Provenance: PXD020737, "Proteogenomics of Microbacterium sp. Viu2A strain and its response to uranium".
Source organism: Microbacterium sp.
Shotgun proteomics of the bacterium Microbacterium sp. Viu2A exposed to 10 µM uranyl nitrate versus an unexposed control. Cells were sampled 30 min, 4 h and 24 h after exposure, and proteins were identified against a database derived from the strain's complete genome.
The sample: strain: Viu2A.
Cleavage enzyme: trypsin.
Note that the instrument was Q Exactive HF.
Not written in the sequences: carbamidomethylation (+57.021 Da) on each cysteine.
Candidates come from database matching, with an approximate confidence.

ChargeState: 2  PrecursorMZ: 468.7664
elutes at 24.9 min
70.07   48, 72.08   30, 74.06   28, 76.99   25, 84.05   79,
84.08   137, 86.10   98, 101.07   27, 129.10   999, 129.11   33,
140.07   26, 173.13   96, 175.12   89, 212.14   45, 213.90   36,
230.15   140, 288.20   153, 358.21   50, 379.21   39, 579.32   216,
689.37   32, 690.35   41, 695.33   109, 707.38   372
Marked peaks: 175.12 y(1), 379.21 y(3), 579.32 y(5), 707.38 y(6), 230.15 b(2), 358.21 b(3), 689.37 y(6)-H2O, 690.35 y(6)-NH3, 212.14 b(2)-H2O, 74.06 a(1), 84.05 immonium Q-NH3, 84.08 immonium K-NH3, 86.10 immonium L/I, 101.07 immonium Q, 129.11 immonium R
Match: TKQSIFGR
Assignment confidence: secure
Modified residues: none
Formula: C41H69N13O12
Monoisotopic mass: 935.5189 Da
Mass error: -0.7 ppm
Share of listed intensity explained: 48%
Bond coverage: 4 of 7
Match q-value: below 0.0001
Precursor neutral mass: 935.518 Da